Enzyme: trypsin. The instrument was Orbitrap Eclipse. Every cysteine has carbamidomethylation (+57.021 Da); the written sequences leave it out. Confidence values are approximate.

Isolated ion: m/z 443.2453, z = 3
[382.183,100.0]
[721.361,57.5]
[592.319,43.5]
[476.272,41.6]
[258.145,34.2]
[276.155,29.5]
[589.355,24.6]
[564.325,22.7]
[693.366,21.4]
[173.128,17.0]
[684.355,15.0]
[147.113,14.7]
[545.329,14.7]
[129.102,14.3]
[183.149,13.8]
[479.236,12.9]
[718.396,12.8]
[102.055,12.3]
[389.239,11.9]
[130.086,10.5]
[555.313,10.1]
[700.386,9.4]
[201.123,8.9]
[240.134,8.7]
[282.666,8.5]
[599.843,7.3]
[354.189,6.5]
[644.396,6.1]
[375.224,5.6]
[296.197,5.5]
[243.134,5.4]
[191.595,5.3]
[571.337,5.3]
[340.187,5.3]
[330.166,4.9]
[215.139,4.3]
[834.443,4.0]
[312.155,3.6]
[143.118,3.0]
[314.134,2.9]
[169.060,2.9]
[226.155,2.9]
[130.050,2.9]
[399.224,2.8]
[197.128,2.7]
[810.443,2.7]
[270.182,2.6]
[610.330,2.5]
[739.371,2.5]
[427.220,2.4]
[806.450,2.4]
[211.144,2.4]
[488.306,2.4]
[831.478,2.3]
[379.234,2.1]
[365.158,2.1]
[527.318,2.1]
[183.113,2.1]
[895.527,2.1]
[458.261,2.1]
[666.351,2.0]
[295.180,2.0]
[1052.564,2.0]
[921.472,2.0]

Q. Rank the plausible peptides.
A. EGGRPLELSIEK
Estimated confidence: 0.99

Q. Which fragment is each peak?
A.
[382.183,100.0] [b4-H2O]
[721.361,57.5] [b7-H2O]
[592.319,43.5] [b6-H2O]
[476.272,41.6] [y4]
[258.145,34.2] [y2-H2O]
[276.155,29.5] [y2]
[589.355,24.6] [y5]
[564.325,22.7] [?]
[693.366,21.4] [?]
[173.128,17.0] [internal-LS-CO]
[684.355,15.0] [?]
[147.113,14.7] [y1]
[545.329,14.7] [?]
[129.102,14.3] [y1-H2O]
[183.149,13.8] [internal-PL-CO]
[479.236,12.9] [b5-H2O]
[718.396,12.8] [y6]
[102.055,12.3] [a1]
[389.239,11.9] [y3]
[130.086,10.5] [y1-NH3]
[555.313,10.1] [?]
[700.386,9.4] [y6-H2O]
[201.123,8.9] [internal-LS]
[240.134,8.7] [?]
[282.666,8.5] [?]
[599.843,7.3] [y11²⁺]
[354.189,6.5] [?]
[644.396,6.1] [?]
[375.224,5.6] [?]
[296.197,5.5] [?]
[243.134,5.4] [internal-LE]
[191.595,5.3] [b4-H2O²⁺]
[571.337,5.3] [y10²⁺]
[340.187,5.3] [internal-PLE]
[330.166,4.9] [internal-ELS]
[215.139,4.3] [internal-LE-CO]
[834.443,4.0] [b8-H2O]
[312.155,3.6] [internal-ELS-H2O]
[143.118,3.0] [?]
[314.134,2.9] [?]
[169.060,2.9] [b2-H2O]
[226.155,2.9] [?]
[130.050,2.9] [?]
[399.224,2.8] [?]
[197.128,2.7] [?]
[810.443,2.7] [?]
[270.182,2.6] [?]
[610.330,2.5] [b6]
[739.371,2.5] [b7]
[427.220,2.4] [?]
[806.450,2.4] [?]
[211.144,2.4] [internal-PL]
[488.306,2.4] [?]
[831.478,2.3] [y7]
[379.234,2.1] [?]
[365.158,2.1] [?]
[527.318,2.1] [?]
[183.113,2.1] [internal-LS-H2O]
[895.527,2.1] [?]
[458.261,2.1] [y4-H2O]
[666.351,2.0] [?]
[295.180,2.0] [y5²⁺]
[1052.564,2.0] [b10]
[921.472,2.0] [b9-H2O]

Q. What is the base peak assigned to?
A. The identity of the m/z 382.183 peak is b4-H2O: the first 4 residues (EGGR), charge 1+ after loss of water.